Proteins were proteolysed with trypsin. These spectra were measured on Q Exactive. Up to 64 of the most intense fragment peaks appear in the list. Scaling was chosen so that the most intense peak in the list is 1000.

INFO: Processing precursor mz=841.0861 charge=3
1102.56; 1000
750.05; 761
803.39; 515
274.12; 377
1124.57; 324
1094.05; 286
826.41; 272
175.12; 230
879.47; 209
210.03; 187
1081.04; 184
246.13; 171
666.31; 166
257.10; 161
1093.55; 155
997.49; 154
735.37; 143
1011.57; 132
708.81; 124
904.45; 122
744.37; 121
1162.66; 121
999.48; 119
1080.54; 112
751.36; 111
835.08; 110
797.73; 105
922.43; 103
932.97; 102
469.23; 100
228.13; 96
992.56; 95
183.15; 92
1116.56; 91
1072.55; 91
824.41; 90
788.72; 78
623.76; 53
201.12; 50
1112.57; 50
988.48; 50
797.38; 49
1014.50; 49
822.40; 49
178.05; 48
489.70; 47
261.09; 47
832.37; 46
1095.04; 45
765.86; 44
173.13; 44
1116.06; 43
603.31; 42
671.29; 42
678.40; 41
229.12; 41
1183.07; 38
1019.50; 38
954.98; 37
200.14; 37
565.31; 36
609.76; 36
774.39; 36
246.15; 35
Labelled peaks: 175.12 (y1), 246.15 (y2), 565.31 (y5), 678.40 (y6), 879.47 (y8), 992.56 (y9), 1162.66 (y11), 904.45 (y17^2+), 954.98 (y18^2+), 1019.50 (y19^2+), 1124.57 (y21^2+), 750.05 (y21^3+), 803.39 (y22^3+), 274.12 (b2), 1116.06 (y21-NH3^2+), 246.13 (a2), 835.08 (parent-H2O^3+), 1116.56 (y21-NH3^2+ 13C)
Leading candidate: IC[Carbamidomethyl]PIETPEGPNIGLINSLATFAR and a calcium ion in place of two protons (+37.947 Da), position not fixed by the fragments [0.90]